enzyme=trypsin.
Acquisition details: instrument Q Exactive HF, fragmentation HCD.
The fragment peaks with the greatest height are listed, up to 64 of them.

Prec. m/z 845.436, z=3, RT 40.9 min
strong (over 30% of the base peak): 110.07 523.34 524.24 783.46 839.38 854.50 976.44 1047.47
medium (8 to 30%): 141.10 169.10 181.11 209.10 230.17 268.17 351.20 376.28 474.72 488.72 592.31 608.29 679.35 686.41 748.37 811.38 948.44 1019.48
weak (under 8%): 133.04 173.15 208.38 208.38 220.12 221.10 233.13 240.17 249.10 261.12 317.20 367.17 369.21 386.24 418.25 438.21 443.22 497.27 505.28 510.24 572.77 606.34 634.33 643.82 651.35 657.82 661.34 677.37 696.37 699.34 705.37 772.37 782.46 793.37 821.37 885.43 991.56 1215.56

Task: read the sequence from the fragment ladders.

The 3+ precursor ion, m/z 845.436, has neutral mass 2533.286 Da.

y series, C-terminal residue first, counted from water plus a proton (19.018):
y1 376.28: +357.26 = K(+229.16)
y2 523.34: +147.06 = F
y3 686.41: +163.07 = Y
y4 783.46: +97.05 = P
y5 854.50: +71.04 = A
y6 991.56: +137.06 = H
Last y -> MH+ (whole peptide): 1542.73 = an open gap

From a start of one proton (1.007), the b ions read from the N-terminal end:
b1 317.20: +316.19 = S with the terminal +229.16
b2 418.25: +101.05 = T
b3 505.28: +87.03 = S
b4 592.31: +87.03 = S
b5 679.35: +87.04 = S
b6 839.38: +160.03 = C(+57.02)
b7 976.44: +137.06 = H
b8 1047.47: +71.03 = A
b10 1215.56: +168.09 = a gap that could be A + P

Across the two ladders, b 1215.56 to the complement of y 991.56: 328.18 = an open gap

The steps fix (tmt)-STSSSC(cam)HA[gap 168.09][gap 328.18]HAPYFK(tmt), where a mass stands for residues that they leave open.

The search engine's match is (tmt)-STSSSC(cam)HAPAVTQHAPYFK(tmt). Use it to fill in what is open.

PA accounts for the 168.09 gap (calc. 168.090).
VTQ accounts for the 328.18 gap (calc. 328.175).
Its calculated mass is 2533.279 Da, and the precursor gives 2533.286.

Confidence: firm, 99%
Fragment annotation: 376.28 [y1+]; 523.34 [y2+]; 686.41 [y3+]; 783.46 [y4+]; 854.50 [y5+]; 991.56 [y6+]; 317.20 [b1+]; 418.25 [b2+]; 505.28 [b3+]; 592.31 [b4+]; 679.35 [b5+]; 839.38 [b6+]; 976.44 [b7+]; 488.72 [b7++]; 1047.47 [b8+]; 524.24 [b8++]; 572.77 [b9++]; 1215.56 [b10+]; 608.29 [b10++]; 657.82 [b11++]; 772.37 [b13++]; 661.34 [b5-H2O+]; 821.37 [b6-H2O+]; 699.34 [b12-H2O++]; 651.35 [a5+]; 811.38 [a6+]; 948.44 [a7+]; 1019.48 [a8+]; 141.10 [internal AP-CO]; 169.10 [internal AP]; 181.11 [internal HA-CO]; 209.10 [internal HA]; 233.13 [internal PY-CO]; 261.12 [internal PY]; 268.17 [internal PAV]; 367.17 [internal TQH]; 369.21 [internal PAVT]; 438.21 [internal TQHA]; 497.27 [internal PAVTQ]; 634.33 [internal PAVTQH]; 110.07 [immonium H]; 133.04 [immonium C(cam)]; 230.17 [whole tag]